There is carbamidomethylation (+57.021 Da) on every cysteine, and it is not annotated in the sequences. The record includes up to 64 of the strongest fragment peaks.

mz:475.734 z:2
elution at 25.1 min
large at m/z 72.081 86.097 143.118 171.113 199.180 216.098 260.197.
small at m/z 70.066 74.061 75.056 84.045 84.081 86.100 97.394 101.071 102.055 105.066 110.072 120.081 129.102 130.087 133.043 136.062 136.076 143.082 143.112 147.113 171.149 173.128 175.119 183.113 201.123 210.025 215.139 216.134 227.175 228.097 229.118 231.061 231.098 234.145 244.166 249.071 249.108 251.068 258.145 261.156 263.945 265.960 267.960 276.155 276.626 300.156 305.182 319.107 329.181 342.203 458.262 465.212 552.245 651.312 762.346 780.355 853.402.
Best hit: GIEVSCASK [0.99]
Mods: only the fixed ones
Monoisotopic mass: 949.4539 Da
Explained intensity: 56%
Bond coverage: 7 of 8
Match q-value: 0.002
Species: Porites lobata
Measured neutral mass: 949.453 Da
Specificity: one end was not made by the enzyme
Marked peaks: {"147.113": "y1", "234.145": "y2", "305.182": "y3", "465.212": "y4", "552.245": "y5", "276.626": "y5(2+)", "651.312": "y6", "780.355": "y7", "171.113": "b2", "300.156": "b3", "129.102": "y1-H2O", "130.087": "y1-NH3", "216.134": "y2-H2O", "762.346": "y7-H2O", "143.118": "a2", "201.123": "int(EV-CO)", "229.118": "int(EV)", "319.107": "int(SCA)", "342.203": "int(IEV)", "72.081": "immonium V", "84.045": "immonium E-H2O", "84.081": "immonium K-NH3", "86.097": "immonium L/I", "102.055": "immonium E", "133.043": "immonium C(cam)"}

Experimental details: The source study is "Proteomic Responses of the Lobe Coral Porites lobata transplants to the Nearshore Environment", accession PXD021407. Biological source: Porites lobata. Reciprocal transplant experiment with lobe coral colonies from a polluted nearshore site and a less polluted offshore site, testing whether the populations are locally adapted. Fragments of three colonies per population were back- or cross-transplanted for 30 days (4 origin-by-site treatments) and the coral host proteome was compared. Sample conditions: material: coral fragment; extract: host S9 post-mitochondrial protein fraction, tryptic digest. Proteins were digested with trypsin. Mass spectrometer Q Exactive, fragmentation HCD.